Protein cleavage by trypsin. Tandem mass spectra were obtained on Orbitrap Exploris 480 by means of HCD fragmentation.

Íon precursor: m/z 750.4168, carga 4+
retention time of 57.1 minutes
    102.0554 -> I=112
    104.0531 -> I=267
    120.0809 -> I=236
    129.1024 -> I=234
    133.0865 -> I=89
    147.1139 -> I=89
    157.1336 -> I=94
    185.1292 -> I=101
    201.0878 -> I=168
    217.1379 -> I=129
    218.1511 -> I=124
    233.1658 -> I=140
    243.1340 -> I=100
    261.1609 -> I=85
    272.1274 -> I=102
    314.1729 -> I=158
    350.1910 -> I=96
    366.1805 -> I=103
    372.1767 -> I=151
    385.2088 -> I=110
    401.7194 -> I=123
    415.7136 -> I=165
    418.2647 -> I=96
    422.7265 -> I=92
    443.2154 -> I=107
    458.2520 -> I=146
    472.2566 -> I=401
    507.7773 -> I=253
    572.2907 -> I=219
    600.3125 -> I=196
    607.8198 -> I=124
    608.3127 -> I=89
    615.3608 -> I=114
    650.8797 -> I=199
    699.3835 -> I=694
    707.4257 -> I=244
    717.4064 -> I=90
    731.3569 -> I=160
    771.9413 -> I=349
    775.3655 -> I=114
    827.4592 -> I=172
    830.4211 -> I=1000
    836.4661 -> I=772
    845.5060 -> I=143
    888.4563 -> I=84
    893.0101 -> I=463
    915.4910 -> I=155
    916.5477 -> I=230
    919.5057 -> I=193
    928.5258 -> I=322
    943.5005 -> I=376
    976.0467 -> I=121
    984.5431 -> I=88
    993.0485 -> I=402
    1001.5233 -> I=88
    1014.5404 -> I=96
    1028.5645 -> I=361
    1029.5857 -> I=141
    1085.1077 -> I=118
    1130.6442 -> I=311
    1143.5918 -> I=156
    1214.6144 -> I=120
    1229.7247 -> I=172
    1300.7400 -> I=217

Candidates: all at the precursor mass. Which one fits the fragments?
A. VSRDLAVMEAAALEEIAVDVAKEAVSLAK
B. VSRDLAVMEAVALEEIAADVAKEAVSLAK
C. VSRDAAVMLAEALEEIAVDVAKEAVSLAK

Answer: C, VSRDAAVMLAEALEEIAVDVAKEAVSLAK. A count of matched b and y ions gives 21 for A, 8 for B and 32 for C.

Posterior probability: 0.90
Fragment ions: immonium E (102.0554); immonium M (104.0531); y1-H2O+ (129.1024); y1+ (147.1139); LA-CO internal (157.1336); LA internal (185.1292); AE internal (201.0878); y2+ (218.1511); LE internal (243.1340); AEA internal (272.1274); LAE internal (314.1729); b7++ (350.1910); LEE internal (372.1767); LAEA internal (385.2088); b8++ (415.7136); y4+ (418.2647); EALE internal (443.2154); b9++ (472.2566); b10++ (507.7773); b11++ (572.2907); b6+ (600.3125); b12++ (607.8198); y12++ (615.3608); y13++ (650.8797); b7+ (699.3835); y14++ (707.4257); y7+ (717.4064); y15++ (771.9413); y16-H2O++ (827.4592); b8+ (830.4211); y16++ (836.4661); y8+ (845.5060); y17++ (893.0101); y9+ (916.5477); y18-H2O++ (919.5057); y18++ (928.5258); b9+ (943.5005); y19-NH3++ (984.5431); y19++ (993.0485); b10+ (1014.5404); y20++ (1028.5645); y21++ (1085.1077); y11+ (1130.6442); b11+ (1143.5918); b12+ (1214.6144); y12+ (1229.7247); y13+ (1300.7400)